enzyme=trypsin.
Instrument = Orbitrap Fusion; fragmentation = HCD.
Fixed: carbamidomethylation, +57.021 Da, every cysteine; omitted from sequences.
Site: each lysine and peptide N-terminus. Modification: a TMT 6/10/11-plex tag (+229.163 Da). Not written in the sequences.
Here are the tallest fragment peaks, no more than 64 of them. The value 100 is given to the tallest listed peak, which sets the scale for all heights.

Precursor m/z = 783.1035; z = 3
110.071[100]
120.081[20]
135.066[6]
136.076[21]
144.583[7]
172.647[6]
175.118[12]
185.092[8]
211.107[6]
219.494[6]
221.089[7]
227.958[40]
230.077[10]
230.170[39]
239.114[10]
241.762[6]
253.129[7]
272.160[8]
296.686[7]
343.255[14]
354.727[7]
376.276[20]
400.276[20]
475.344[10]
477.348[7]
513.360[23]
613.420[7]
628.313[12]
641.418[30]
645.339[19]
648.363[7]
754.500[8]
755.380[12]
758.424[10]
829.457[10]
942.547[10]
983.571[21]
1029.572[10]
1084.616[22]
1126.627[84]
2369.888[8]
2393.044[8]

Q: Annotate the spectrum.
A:
- y1, 175.118
- y5, 645.339
- y6, 758.424
- y7, 829.457
- y8, 942.547
- y9, 1029.572
- y10, 1126.627
- b2, 400.276
- b3, 513.360
- b4, 641.418
- b5, 754.500
- b7, 983.571
- b8, 1084.616
- y5-17, 628.313
- a4, 613.420
- internal-PS, 185.092
- internal-ND, 230.077
- internal-TH, 239.114
- internal-SLA, 272.160
- imm H, 110.071
- intact tag, 230.170

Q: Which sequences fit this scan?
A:
  VAIQLNDTHPSLAIPELMR	0.99

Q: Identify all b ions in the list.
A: b2, b3, b4, b5, b7 and b8.

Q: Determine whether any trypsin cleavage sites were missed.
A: There are none.